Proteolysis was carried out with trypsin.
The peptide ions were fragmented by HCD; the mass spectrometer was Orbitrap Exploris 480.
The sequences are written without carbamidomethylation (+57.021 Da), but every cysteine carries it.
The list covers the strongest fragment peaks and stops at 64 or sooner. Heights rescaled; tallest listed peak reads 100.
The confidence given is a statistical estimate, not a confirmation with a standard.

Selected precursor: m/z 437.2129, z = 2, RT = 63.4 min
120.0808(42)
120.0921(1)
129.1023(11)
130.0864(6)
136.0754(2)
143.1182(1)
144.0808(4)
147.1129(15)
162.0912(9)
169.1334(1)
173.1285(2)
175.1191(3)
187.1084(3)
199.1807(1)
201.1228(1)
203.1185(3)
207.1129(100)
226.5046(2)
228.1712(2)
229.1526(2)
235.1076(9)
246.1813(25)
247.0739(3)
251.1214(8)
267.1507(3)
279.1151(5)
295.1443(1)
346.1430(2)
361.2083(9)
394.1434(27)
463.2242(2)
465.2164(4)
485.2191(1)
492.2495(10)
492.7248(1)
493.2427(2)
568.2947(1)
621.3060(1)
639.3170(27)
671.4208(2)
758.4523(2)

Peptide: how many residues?
7 residues.

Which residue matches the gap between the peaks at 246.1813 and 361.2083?
The two peaks differ by 115.0270; this matches aspartate (D), residue mass 115.0269.

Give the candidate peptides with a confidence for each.
SFFMDVK - 0.99

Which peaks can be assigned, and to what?
| m/z | ion |
|---|---|
| 120.0808 | immonium F |
| 129.1023 | y1-H2O |
| 130.0864 | y1-NH3 |
| 147.1129 | y1 |
| 207.1129 | a2 |
| 228.1712 | y2-H2O |
| 229.1526 | y2-NH3 |
| 235.1076 | b2 |
| 246.1813 | y2 |
| 247.0739 | internal MD |
| 251.1214 | internal FM-CO |
| 267.1507 | internal FF-CO |
| 279.1151 | internal FM |
| 295.1443 | internal FF |
| 346.1430 | internal MDV |
| 361.2083 | y3 |
| 394.1434 | internal FMD |
| 492.2495 | y4 |
| 621.3060 | y5-H2O |
| 639.3170 | y5 |

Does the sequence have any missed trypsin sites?
No missed sites.

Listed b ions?
b2.

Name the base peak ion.
m/z 207.1129 represents a2, namely the first 2 residues (SF), charge 1+, minus CO.